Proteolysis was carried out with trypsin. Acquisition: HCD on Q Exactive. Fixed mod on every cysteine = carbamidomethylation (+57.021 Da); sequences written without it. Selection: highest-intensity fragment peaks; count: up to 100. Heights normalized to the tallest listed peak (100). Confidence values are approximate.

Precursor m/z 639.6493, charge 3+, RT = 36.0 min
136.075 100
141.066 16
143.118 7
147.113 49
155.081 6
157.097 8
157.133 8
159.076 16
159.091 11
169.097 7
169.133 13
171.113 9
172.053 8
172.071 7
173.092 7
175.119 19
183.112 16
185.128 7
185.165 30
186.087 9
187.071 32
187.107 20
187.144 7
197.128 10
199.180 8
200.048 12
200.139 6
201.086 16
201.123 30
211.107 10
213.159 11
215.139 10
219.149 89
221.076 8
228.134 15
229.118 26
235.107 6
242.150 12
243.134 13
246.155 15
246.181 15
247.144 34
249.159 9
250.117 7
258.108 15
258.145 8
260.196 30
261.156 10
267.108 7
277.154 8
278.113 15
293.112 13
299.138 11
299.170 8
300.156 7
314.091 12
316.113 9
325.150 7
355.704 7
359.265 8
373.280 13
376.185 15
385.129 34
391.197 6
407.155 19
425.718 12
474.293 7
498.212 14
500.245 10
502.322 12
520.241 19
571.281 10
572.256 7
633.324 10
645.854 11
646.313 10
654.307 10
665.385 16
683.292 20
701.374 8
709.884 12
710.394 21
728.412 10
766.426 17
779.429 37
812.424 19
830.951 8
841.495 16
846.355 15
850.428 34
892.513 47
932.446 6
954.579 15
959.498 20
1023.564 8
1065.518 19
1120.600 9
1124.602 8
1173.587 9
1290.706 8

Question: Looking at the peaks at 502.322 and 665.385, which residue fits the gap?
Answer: The distance between the peaks is 163.063, which fits the residue mass of tyrosine (Y), 163.063.

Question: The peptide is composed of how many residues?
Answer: Peptide length = 16 residues.

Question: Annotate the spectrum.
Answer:
y1	147.113
y2	260.196
y3	373.280
y3++	187.144
y4	502.322
y5	665.385
y6	779.429
y7	892.513
y9	1124.602
b2	247.144
b3	376.185
b6	646.313
b5-H2O	571.281
a2	219.149
int LNY	391.197
int NYE	407.155
int LNYE	520.241
imm Y	136.075

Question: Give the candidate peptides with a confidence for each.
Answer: FVEVNGM(ox)TMLNYEILK (probable)